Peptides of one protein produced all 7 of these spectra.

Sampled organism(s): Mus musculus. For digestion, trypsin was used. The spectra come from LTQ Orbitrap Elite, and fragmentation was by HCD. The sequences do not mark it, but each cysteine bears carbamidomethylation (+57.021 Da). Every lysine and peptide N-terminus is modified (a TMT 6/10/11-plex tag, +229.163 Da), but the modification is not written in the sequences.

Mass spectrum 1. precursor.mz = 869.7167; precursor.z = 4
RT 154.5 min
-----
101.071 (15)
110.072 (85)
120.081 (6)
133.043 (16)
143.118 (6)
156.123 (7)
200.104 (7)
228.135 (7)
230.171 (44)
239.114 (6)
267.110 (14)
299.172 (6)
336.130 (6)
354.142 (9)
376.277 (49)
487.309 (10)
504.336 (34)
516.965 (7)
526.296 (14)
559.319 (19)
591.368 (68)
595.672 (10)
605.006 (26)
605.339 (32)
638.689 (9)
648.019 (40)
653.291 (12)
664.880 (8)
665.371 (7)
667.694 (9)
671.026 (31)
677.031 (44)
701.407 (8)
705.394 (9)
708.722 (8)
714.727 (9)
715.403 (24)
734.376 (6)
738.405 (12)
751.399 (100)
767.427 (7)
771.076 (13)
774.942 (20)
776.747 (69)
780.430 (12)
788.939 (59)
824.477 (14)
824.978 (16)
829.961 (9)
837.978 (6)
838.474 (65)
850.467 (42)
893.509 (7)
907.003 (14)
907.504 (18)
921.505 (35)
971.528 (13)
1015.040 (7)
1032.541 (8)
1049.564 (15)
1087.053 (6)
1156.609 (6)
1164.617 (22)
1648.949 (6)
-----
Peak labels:
376.28: y1 +K
504.34: y2 +Q
591.37: y3 +S
751.40: y4 +C
850.47: y5 +V
921.51: y6 +A
1049.56: y7 +Q
664.88: b7²⁺
715.40: b8²⁺ +T
788.94: b9²⁺ +F
526.30: b9³⁺
838.47: b10²⁺ +V
559.32: b10³⁺
907.00: b11²⁺ +H
605.01: b11³⁺
971.53: b12²⁺ +E
648.02: b12³⁺
1015.04: b13²⁺ +S
677.03: b13³⁺
714.73: b14³⁺ +L
738.41: b15³⁺ +A
1164.62: b16²⁺ +D
776.75: b16³⁺
487.31: y2-NH3
734.38: y4-NH3
1032.54: y7-NH3
780.43: b9-NH3²⁺
829.96: b10-NH3²⁺
200.10: int QA
228.14: int VQ
239.11: int HE-CO
267.11: int HE
299.17: int VQA
336.13: int HES-H2O
354.14: int HES
101.07: immonium Q
110.07: immonium H
120.08: immonium F
133.04: immonium C(cam)
230.17: intact tag
605.34: b11³⁺ iso1
907.50: b11²⁺ iso1
Proposed sequence: DRCKPVNTFVHESLADVQAVCSQK
How sure: 99%

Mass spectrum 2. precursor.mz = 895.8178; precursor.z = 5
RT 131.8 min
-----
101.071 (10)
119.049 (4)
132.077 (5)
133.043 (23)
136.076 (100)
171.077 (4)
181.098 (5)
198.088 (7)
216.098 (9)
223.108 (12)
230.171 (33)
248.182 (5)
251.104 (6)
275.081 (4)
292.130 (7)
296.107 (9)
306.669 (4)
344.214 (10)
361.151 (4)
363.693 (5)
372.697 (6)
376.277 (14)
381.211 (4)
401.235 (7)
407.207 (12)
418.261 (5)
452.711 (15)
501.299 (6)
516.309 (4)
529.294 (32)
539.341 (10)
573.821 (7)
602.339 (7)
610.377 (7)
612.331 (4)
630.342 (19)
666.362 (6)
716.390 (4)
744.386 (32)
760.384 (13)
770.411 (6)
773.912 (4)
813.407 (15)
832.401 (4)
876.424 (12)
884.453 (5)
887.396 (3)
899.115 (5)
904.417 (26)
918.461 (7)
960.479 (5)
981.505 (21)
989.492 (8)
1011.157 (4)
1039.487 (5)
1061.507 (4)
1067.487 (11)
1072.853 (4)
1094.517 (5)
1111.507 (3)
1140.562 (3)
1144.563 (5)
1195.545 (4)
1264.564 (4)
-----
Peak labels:
376.28: y1 +K
539.34: y2 +Y
610.38: y3 +A
770.41: y4 +C
884.45: y5 +N
981.51: y6 +P
1144.56: y7 +Y
760.38: y15³⁺
832.40: y17³⁺ +TD
899.12: y19³⁺ +SI
344.21: b1 +N
401.24: b2 +G
529.29: b3 +Q
630.34: b4 +T
744.39: b5 +N
904.42: b6 +C
1067.49: b7 +Y
1195.55: b8 +Q
612.33: b4-H2O
887.40: b6-NH3
1264.56: b9-H2O
501.30: a3
716.39: a5
876.42: a6
1039.49: a7
198.09: int TN-H2O
216.10: int TN
223.11: int SY-CO
251.10: int SY
275.08: int NC
292.13: int YQ
101.07: immonium Q
133.04: immonium C(cam)
136.08: immonium Y
230.17: intact tag
Proposed sequence: NGQTNCYQSYSTM(ox)SITDCRETGSSKYPNCAYK
How sure: 99%

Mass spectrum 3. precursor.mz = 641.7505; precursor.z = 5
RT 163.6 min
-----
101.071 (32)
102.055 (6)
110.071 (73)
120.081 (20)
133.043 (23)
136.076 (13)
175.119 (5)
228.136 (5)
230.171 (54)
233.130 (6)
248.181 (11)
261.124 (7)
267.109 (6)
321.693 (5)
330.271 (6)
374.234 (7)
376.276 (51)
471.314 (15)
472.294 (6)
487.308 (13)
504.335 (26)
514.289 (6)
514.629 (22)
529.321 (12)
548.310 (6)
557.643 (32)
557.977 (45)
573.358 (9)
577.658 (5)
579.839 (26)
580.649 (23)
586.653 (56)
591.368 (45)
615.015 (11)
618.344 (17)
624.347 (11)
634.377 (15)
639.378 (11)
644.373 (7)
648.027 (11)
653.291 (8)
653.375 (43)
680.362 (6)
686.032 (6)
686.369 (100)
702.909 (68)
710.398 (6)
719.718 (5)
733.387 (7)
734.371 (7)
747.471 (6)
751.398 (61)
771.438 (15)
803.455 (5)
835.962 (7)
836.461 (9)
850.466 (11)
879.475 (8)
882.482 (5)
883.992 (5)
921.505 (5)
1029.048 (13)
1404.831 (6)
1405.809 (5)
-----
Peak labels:
376.28: y1 +K
504.34: y2 +Q
591.37: y3 +S
751.40: y4 +C
850.47: y5 +V
921.51: y6 +A
374.23: b2²⁺ +CK
472.29: b4²⁺ +PV
529.32: b5²⁺ +N
579.84: b6²⁺ +T
653.38: b7²⁺ +F
702.91: b8²⁺ +V
771.44: b9²⁺ +H
514.63: b9³⁺
835.96: b10²⁺ +E
557.64: b10³⁺
879.48: b11²⁺ +S
586.65: b11³⁺
624.35: b12³⁺ +L
648.03: b13³⁺ +A
1029.05: b14²⁺ +D
686.37: b14³⁺
487.31: y2-NH3
573.36: y3-H2O
733.39: y4-H2O
734.37: y4-NH3
644.37: b7-H2O²⁺
228.14: int VQ
267.11: int HE
101.07: immonium Q
102.06: immonium E
110.07: immonium H
120.08: immonium F
133.04: immonium C(cam)
230.17: intact tag
557.98: b10³⁺ iso1
836.46: b10²⁺ iso1
Proposed sequence: CKPVNTFVHESLADVQAVCSQK
How sure: 99%

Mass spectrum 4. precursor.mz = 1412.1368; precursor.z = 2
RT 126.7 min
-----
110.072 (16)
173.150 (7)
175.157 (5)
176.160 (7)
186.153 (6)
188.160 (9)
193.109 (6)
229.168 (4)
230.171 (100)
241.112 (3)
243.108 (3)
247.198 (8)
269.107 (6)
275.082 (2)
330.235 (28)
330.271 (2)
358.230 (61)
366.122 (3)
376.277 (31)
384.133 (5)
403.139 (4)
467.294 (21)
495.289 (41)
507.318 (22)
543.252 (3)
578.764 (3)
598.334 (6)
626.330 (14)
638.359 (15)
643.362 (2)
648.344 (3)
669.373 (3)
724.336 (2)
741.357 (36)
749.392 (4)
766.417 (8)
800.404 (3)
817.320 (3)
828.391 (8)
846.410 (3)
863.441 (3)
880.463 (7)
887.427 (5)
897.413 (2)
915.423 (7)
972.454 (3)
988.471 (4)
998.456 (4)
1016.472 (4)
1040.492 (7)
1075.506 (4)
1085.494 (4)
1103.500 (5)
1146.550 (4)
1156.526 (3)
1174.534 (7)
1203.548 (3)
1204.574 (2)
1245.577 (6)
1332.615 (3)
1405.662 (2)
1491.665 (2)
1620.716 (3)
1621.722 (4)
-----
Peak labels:
376.28: y1 +K
507.32: y2 +M
638.36: y3 +M
766.42: y4 +Q
880.46: y5 +N
1040.49: y6 +C
1203.55: y7 +Y
1491.67: y10 +SSN
358.23: b1 +Q
495.29: b2 +H
626.33: b3 +M
741.36: b4 +D
828.39: b5 +S
915.42: b6 +S
1016.47: b7 +T
1103.50: b8 +S
1174.53: b9 +A
1245.58: b10 +A
1332.62: b11 +S
1620.72: b14 +SSN
749.39: y4-NH3
863.44: y5-NH3
724.34: b4-NH3
897.41: b6-H2O
1085.49: b8-H2O
1156.53: b9-H2O
330.24: a1
467.29: a2
598.33: a3
887.43: a6
988.47: a7
1075.51: a8
1146.55: a9
241.11: int HM-CO
243.11: int NQ
269.11: int HM
275.08: int CN
384.13: int HMD
403.14: int CNQ
110.07: immonium H
230.17: intact tag
1621.72: b14 iso1
Proposed sequence: QHMDSSTSAASSSNYCNQMMK
How sure: 99%

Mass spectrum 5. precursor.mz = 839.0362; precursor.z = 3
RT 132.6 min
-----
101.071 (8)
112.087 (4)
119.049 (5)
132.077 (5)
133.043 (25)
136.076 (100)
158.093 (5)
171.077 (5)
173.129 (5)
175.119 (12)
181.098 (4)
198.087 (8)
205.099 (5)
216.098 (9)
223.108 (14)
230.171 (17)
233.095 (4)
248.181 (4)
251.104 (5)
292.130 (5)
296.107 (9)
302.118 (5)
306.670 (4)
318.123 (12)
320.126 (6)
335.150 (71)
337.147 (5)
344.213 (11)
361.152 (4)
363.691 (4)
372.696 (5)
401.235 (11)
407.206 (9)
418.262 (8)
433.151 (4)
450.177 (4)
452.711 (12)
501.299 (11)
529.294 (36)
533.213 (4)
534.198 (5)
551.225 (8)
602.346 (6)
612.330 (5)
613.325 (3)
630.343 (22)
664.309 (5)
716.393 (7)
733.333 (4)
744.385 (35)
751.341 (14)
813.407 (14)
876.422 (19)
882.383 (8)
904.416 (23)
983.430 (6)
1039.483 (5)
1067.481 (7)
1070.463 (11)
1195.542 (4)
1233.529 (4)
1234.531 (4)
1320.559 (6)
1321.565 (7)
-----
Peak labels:
175.12: y1 +R
335.15: y2 +C
450.18: y3 +D
551.23: y4 +T
664.31: y5 +I
751.34: y6 +S
882.38: y7 +M
983.43: y8 +T
1070.46: y9 +S
1233.53: y10 +Y
1320.56: y11 +S
344.21: b1 +N
401.24: b2 +G
529.29: b3 +Q
630.34: b4 +T
744.39: b5 +N
904.42: b6 +C
1067.48: b7 +Y
1195.54: b8 +Q
158.09: y1-NH3
318.12: y2-NH3
433.15: y3-NH3
533.21: y4-H2O
534.20: y4-NH3
733.33: y6-H2O
612.33: b4-H2O
501.30: a3
602.35: a4
716.39: a5
876.42: a6
1039.48: a7
198.09: int TN-H2O
205.10: int TM-CO
216.10: int TN
223.11: int SY-CO
233.10: int TM
251.10: int SY
292.13: int YQ
302.12: int STM-H2O
320.13: int STM
101.07: immonium Q
112.09: immonium R-NH3
133.04: immonium C(cam)
136.08: immonium Y
230.17: intact tag
1234.53: y10 iso1
1321.57: y11 iso1
Proposed sequence: NGQTNCYQSYSTMSITDCR
How sure: 99%

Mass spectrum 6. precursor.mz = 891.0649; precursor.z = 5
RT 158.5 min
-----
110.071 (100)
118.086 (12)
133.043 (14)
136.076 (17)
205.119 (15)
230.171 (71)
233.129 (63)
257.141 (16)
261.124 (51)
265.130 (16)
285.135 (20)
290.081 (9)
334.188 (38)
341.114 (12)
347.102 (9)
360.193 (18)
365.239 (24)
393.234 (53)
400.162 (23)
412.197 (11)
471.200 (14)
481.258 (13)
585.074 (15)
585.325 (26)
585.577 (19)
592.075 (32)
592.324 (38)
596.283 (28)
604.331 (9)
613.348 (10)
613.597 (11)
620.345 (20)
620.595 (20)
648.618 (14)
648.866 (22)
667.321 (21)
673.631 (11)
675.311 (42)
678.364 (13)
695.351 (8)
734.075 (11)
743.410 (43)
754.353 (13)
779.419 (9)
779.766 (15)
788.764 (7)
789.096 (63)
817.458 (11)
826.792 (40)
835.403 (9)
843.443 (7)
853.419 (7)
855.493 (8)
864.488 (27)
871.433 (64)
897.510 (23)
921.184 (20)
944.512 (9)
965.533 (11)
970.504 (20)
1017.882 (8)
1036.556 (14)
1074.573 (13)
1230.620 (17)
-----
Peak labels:
118.09: y1 +V
205.12: y2 +S
675.31: y6
871.43: y8 +PV
970.50: y9 +V
1230.62: y11 +PY
393.23: b1 +Y
604.33: b3 +PN
835.40: b5 +CA
678.36: b7²⁺ +YK
779.42: b9²⁺ +TT
843.44: b10²⁺ +Q
743.41: b13³⁺ +ANK
789.10: b14³⁺ +H
826.79: b15³⁺ +I
864.49: b16³⁺ +I
897.51: b17³⁺ +V
921.18: b18³⁺ +A
1036.56: b21³⁺ +CEG
1074.57: b22³⁺ +N
853.42: y8-H2O
365.24: a1
233.13: int PY-CO
257.14: int HF-CO
261.12: int PY
285.14: int HF
290.08: int CE
334.19: int PVH
347.10: int CEG
360.19: int PYV
400.16: int HFD
471.20: int HFDA
481.26: int PVHF
596.28: int PVHFD
667.32: int PVHFDA
110.07: immonium H
133.04: immonium C(cam)
136.08: immonium Y
230.17: intact tag
Proposed sequence: YPNCAYKTTQANKHIIVACEGNPYVPVHFDASV
How sure: 99%

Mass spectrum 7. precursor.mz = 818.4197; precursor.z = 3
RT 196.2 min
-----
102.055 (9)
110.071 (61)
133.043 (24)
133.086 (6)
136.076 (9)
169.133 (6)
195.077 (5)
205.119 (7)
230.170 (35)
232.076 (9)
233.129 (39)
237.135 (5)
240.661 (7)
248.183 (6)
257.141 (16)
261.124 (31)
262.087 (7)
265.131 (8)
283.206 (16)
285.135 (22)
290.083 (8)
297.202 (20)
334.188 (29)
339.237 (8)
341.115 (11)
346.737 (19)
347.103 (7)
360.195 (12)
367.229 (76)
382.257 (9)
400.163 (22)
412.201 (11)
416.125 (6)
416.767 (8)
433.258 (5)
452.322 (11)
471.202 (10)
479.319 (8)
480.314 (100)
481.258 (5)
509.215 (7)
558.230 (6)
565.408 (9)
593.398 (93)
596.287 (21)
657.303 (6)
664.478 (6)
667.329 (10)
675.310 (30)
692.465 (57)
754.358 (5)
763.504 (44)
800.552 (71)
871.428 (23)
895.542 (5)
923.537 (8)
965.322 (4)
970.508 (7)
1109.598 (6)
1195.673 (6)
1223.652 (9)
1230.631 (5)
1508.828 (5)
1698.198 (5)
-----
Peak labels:
205.12: y2 +SV
675.31: y6
871.43: y8 +PV
970.51: y9 +V
367.23: b1 +H
480.31: b2 +I
240.66: b2²⁺
593.40: b3 +I
297.20: b3²⁺
692.47: b4 +V
346.74: b4²⁺
763.50: b5 +A
382.26: b5²⁺
923.54: b6 +C
1109.60: b8 +EG
1223.65: b9 +N
657.30: y6-H2O
339.24: a1
452.32: a2
565.41: a3
895.54: a6
232.08: int AC
233.13: int PY-CO
237.14: int VH
257.14: int HF-CO
261.12: int PY
262.09: int CE-CO
285.14: int HF
290.08: int CE
334.19: int PVH
347.10: int CEG
360.20: int PYV
400.16: int HFD
433.26: int VPVH
471.20: int HFDA
481.26: int PVHF
596.29: int PVHFD
102.06: immonium E
110.07: immonium H
133.04: immonium C(cam)
136.08: immonium Y
230.17: intact tag
Proposed sequence: HIIVACEGNPYVPVHFDASV
How sure: 99%

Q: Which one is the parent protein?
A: Ribonuclease pancreatic (RNASE1, P61823, Bos taurus).

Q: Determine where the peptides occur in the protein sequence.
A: QHMDSSTSAASSSNYCNQMMK (37-57), DRCKPVNTFVHESLADVQAVCSQK (64-87), CKPVNTFVHESLADVQAVCSQK (66-87), NGQTNCYQSYSTMSITDCR (93-111), NGQTNCYQSYSTMSITDCRETGSSKYPNCAYK (93-124), YPNCAYKTTQANKHIIVACEGNPYVPVHFDASV (118-150), HIIVACEGNPYVPVHFDASV (131-150).

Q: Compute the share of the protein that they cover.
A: They cover 69% of the protein, 103 of its 150 residues.